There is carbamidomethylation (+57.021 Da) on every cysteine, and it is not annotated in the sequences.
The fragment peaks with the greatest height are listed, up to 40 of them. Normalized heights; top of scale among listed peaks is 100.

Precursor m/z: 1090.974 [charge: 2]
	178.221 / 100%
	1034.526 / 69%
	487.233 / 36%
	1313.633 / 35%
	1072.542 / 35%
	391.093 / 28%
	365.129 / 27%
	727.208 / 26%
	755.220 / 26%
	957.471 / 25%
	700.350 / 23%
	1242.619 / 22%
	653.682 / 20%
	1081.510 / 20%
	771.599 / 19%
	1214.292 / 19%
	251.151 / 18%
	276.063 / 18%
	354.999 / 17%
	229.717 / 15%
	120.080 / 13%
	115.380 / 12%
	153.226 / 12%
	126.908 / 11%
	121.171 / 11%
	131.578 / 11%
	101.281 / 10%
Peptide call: CDDCGFLADGLSGLNVHIAM[Oxidation] (0.90)
Modified residues: oxidation on M20
Chemical formula: C90H141N25O32S3
Cleavages seen: 8 of 19
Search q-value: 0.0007
Peak annotations: 487.23 [y4], 700.35 [y6], 957.47 [y9], 1242.62 [y12], 1313.63 [y13], 276.06 [b2], 391.09 [b3], 755.22 [b6], 727.21 [a6], 365.13 [int(CGF)], 120.08 [imm F]

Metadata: Sample conditions: run type: standard; material: synthetic tryptic peptide pool. The instrument was Orbitrap Fusion ETD, and the fragmentation method was HCD. These are synthetic peptides, not a digest.